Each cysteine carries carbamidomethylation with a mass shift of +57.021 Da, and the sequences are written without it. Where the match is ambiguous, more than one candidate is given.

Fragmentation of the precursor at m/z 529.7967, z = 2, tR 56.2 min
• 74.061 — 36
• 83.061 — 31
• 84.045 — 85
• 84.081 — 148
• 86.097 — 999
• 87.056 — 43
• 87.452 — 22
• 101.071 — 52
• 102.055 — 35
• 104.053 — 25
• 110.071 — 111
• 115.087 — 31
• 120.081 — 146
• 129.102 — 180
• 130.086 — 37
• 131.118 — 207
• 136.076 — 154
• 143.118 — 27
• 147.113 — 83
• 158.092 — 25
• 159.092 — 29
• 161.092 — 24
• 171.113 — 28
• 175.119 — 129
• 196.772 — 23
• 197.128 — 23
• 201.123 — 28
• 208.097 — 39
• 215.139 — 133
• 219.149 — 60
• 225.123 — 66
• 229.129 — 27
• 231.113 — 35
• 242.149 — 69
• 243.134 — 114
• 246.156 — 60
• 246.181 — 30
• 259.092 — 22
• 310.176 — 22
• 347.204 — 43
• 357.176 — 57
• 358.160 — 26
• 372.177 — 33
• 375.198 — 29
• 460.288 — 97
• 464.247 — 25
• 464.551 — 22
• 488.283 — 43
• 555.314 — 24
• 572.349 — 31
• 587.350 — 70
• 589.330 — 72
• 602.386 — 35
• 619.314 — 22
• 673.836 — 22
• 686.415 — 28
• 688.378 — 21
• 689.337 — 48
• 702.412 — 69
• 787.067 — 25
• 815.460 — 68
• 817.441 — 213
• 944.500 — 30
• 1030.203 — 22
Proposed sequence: LQDLELTAR (99%)
Mods: none
Molecular formula: C45H79N13O16
Error: +2.0 ppm
Matched intensity: 53%
Bond coverage: 7 of 8
From protein: Mitochondrial ribosomal protein S28 (A0A8C4NSU1)
Species: Dicentrarchus labrax
Observed mass: 1057.579 Da
Peak identities: 175.12 y1 | 246.16 y2 | 347.20 y3 | 460.29 y4 | 589.33 y5 | 702.41 y6 | 817.44 y7 | 242.15 b2 | 357.18 b3 | 158.09 y1-NH3 | 229.13 y2-NH3 | 464.25 y8-H2O++ | 225.12 b2-NH3 | 197.13 int(LT-H2O) | 215.14 int(LT) | 243.13 int(LE) | 358.16 int(DLE) | 74.06 imm. T | 84.05 imm. E-H2O | 86.10 imm. L/I | 101.07 imm. Q | 102.06 imm. E

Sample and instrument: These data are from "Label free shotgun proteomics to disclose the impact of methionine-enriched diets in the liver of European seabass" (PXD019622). Taxonomy: Dicentrarchus labrax. European seabass juveniles were fed plant-based diets with four dietary methionine levels (0.77%, 1%, 1.36% and 1.66% w/w; 1% is the reference diet) for 85 days in triplicate tanks. Liver proteomes of three fish per tank (nine per diet) were compared by label-free shotgun proteomics to assess the hepatic response to methionine supplementation. Digested with trypsin. The mass spectrometer was Q Exactive.